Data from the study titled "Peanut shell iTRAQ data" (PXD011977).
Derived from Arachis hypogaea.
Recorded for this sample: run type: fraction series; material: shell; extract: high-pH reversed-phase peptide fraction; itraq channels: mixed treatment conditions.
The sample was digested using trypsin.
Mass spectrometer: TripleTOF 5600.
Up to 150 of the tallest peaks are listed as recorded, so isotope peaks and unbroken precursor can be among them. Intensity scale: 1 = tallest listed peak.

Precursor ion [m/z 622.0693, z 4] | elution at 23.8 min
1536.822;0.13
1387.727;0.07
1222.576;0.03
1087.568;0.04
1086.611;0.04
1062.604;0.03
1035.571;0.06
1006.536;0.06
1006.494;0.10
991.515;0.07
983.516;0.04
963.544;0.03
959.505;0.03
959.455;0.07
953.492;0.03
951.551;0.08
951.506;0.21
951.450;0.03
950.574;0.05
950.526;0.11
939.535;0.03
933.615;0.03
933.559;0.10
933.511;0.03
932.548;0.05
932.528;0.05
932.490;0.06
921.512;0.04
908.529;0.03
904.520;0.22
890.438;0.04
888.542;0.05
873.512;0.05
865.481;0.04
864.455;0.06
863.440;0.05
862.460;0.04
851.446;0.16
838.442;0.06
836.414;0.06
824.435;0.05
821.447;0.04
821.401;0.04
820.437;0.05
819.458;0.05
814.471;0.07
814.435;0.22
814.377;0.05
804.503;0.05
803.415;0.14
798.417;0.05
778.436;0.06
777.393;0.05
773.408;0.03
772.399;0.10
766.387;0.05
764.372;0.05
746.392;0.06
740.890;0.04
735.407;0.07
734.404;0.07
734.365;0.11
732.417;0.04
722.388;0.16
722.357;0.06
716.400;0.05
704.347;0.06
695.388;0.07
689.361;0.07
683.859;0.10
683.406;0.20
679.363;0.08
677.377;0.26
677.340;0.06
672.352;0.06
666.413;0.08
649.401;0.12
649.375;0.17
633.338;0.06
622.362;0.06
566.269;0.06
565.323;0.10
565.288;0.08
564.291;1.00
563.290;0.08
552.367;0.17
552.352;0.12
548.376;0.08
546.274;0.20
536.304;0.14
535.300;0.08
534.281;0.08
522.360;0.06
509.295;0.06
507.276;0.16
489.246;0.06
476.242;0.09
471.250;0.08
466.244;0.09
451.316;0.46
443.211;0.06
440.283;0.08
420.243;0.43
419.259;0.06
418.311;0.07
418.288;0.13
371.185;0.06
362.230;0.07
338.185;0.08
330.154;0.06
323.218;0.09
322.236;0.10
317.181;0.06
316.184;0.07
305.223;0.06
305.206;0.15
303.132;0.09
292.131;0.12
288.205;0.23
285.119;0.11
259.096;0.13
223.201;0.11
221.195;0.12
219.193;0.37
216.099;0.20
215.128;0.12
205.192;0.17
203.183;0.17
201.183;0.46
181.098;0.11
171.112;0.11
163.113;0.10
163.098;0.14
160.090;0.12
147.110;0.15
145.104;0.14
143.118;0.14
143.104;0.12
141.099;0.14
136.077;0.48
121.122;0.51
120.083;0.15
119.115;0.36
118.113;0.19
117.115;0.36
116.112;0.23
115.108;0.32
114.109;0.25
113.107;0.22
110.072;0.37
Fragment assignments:
451.316	y1
552.367	y2
683.406	y3
814.435	y4
951.506	y5
633.338	y8²⁺
683.859	y9²⁺
1536.822	y11
689.361	y17³⁺
420.243	b1
507.276	b2
564.291	b3
677.377	b4
734.404	b5
1006.494	b8
933.511	y5-H2O
824.435	y12-NH3²⁺
546.274	b3-H2O
716.400	b5-H2O
803.415	b6-H2O
536.304	a3
285.119	internal TNS-H2O
303.132	internal TNS
338.185	internal SIH
110.072	H immonium
113.107	reporter
114.109	reporter
115.108	reporter
116.112	reporter
117.115	reporter
118.113	reporter
119.115	reporter
121.122	reporter
Plausible peptides: {"[iTRAQ8plex]-DSGIGSQGITNSIHMMTK[iTRAQ8plex]": "high, 99%"}
Modifications: an iTRAQ 8-plex tag on the N-terminus and an iTRAQ 8-plex tag on K18
Calculated monoisotopic mass: 2484.2926 Da
Mass error: -17.9 ppm
Share of listed intensity explained: 41%
Bond coverage: 14 of 17